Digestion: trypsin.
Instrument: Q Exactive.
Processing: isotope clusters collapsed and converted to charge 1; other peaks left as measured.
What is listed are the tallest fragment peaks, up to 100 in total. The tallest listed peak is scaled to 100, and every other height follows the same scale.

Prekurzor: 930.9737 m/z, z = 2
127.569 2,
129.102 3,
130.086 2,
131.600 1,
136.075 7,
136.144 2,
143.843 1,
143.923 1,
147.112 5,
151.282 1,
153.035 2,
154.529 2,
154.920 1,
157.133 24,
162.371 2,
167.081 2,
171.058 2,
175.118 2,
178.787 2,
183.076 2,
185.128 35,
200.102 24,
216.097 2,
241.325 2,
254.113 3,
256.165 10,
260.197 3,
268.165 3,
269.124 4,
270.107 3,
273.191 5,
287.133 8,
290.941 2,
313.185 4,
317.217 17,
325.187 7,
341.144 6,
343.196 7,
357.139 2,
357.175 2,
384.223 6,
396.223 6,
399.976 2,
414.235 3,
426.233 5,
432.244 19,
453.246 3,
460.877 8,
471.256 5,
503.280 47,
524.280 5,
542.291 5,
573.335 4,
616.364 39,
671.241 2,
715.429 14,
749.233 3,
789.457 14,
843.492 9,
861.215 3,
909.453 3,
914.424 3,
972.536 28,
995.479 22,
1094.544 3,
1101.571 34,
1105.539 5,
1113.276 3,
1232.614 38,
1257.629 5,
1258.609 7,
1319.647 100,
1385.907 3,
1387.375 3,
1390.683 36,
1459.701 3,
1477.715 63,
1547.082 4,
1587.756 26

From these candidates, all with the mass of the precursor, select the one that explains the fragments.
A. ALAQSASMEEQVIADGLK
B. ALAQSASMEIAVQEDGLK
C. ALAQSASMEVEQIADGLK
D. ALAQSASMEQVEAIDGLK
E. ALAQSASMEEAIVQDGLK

A, that is, ALAQSASMEEQVIADGLK.

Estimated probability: 99%
Peak assignments:
129.102,y1-H2O
130.086,y1-NH3
147.112,y1
157.133,a2
185.128,b2
200.102,AQ internal
216.097,QS internal
256.165,b3
260.197,y2
269.124,AQS-H2O internal
287.133,AQS internal
313.185,LAQ internal
317.217,y3
357.175,EQV internal
384.223,b4
414.235,y4-H2O
432.244,y4
453.246,b5-H2O
471.256,b5
503.280,y5
524.280,b6-H2O
542.291,b6
616.364,y6
715.429,y7
843.492,y8
972.536,y9
1101.571,y10
1232.614,y11
1319.647,y12
1390.683,y13
1459.701,y14-H2O
1477.715,y14
1587.756,y15-H2O